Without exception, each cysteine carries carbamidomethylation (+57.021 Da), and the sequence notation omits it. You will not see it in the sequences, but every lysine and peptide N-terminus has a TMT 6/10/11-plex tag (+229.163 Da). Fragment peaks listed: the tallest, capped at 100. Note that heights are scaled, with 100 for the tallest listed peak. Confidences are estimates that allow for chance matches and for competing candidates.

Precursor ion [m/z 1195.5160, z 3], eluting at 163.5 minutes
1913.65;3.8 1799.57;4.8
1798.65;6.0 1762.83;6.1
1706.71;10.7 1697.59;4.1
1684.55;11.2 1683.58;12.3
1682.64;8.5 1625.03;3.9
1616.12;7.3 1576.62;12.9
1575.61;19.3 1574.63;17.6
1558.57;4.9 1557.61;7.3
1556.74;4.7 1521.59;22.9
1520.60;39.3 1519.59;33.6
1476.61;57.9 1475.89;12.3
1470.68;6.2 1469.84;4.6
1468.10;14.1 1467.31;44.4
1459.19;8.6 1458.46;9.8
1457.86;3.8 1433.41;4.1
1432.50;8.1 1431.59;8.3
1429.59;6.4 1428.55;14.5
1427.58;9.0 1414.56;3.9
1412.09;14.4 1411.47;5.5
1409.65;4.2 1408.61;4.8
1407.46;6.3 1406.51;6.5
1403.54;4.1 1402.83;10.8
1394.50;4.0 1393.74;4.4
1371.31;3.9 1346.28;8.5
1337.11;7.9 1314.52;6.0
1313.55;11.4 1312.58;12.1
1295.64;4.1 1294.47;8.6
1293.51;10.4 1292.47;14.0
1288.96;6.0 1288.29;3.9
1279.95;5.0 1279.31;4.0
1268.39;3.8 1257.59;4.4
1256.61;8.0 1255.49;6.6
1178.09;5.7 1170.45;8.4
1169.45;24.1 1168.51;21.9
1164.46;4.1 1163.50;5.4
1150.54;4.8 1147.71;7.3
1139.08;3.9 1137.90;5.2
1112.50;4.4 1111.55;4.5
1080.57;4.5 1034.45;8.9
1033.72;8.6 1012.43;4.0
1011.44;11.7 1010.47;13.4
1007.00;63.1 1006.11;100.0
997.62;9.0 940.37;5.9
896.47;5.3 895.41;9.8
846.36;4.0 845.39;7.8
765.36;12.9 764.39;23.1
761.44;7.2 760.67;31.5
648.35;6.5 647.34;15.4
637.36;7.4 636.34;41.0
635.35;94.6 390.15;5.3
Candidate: CPCPTCGTENIYDNVFDGSGTDMEPSLYR
ID confidence: almost certain, 99%
Not ruled out: -
Theoretical neutral mass: 3583.5203 Da | Matched intensity: 51% | Cleavages seen: 18 of 28 | From protein: DNA polymerase alpha catalytic subunit (POLA1, P09884) | Organism: Homo sapiens | Neutral mass: 3583.526 Da
Assignments: {"635.35": "y5", "764.39": "y6", "895.41": "y7", "1010.47": "y8", "1111.55": "y9", "1168.51": "y10", "1255.49": "y11", "1312.58": "y12", "1427.58": "y13", "1574.63": "y14", "1033.72": "y18(2+)", "1469.84": "y26(2+)", "390.15": "b1", "647.34": "b3", "845.39": "b5", "1163.50": "b8", "1292.47": "b9", "1406.51": "b10", "1519.59": "b11", "1682.64": "b12", "1006.11": "b15(2+)", "1475.89": "b24(2+)", "1150.54": "y10-H2O", "1557.61": "y14-NH3", "1412.09": "y25-H2O(2+)", "1034.45": "a7", "636.34": "y5 iso1", "648.35": "b3 iso1", "765.36": "y6 iso1", "846.36": "b5 iso1", "896.47": "y7 iso1", "1164.46": "b8 iso1", "1293.51": "b9 iso1", "1313.55": "y12 iso1", "1407.46": "b10 iso1", "1520.60": "b11 iso1", "1558.57": "y14-NH3 iso1", "1575.61": "y14 iso1"}

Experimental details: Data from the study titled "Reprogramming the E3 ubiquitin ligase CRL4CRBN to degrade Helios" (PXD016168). The analysed material came from Homo sapiens. Recorded for this sample: run type: fraction series; strain: Jurkat; material: cells; health: T-cell acute lymphoblastic leukemia cell line; time: 4 hours; tmt channels: vehicle (DMSO) x3, ALV1 1 µM, ALV2 1 µM; fraction: 3. Proteins were subjected to digestion with trypsin. The spectra come from Orbitrap Fusion Lumos, and fragmentation was by CID. Fragments were measured at unit resolution, so match them within 0.5 m/z.